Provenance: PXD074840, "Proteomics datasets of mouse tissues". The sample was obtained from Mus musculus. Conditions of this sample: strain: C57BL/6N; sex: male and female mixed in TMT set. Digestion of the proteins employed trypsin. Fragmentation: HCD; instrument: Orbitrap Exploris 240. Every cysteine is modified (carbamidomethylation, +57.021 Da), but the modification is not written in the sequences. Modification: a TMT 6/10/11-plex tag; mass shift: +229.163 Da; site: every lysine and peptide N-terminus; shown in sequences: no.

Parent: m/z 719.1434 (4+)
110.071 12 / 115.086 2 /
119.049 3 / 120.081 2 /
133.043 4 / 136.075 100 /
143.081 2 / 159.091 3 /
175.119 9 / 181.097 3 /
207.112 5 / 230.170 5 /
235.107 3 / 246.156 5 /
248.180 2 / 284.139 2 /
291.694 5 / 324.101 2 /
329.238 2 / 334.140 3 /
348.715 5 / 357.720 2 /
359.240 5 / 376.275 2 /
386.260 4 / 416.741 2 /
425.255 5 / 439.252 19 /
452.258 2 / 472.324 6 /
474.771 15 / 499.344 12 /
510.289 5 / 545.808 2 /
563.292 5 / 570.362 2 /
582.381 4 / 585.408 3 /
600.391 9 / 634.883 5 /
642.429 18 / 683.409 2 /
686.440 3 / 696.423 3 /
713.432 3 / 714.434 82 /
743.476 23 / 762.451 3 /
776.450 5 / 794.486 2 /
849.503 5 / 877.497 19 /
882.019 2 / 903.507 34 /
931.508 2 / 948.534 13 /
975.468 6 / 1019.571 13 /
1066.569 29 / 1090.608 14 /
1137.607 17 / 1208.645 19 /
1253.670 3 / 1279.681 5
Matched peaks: y1+ +R at 175.12, y5+ at 563.29, y8+ +PWE at 975.47, b6++ at 570.36, b7++ +E at 634.88, b8++ +P at 683.41, b9++ +W at 776.45, Imm-H at 110.07, Imm-F at 120.08, Imm-W at 159.09, cleaved tag at 230.17
Leading candidate: LNPLKDEPWPLHPWEPGSFR (very likely)
Monoisotopic mass: 2872.5430 Da
Explained intensity: 9%
Bonds covered: 7 of 19
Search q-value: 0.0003
Protein match: Large ribosomal subunit protein uL3m (Mrpl3, Q99N95)
Location: 77-96
Observed mass: 2872.544 Da
Residues whose order the peaks leave open: L1-D6, P10-H12, P13-E15, P16-F19
Probable co-eluting peptide: VGLTNYAAAYCTGLLLAR [z=3] - y2+ at 246.16, y3+ at 359.24, b2+ at 386.26, y4+ at 472.32, b3+ at 499.34, y5+ at 585.41, b4+ at 600.39, y6+ at 642.43, b5+ at 714.43, y7+ at 743.48, b6+ at 877.50, y8+ at 903.51, b7+ at 948.53, b8+ at 1019.57, y9+ at 1066.57, b9+ at 1090.61, y10+ at 1137.61, y11+ at 1208.65, b10+ at 1253.67, y12+ at 1279.68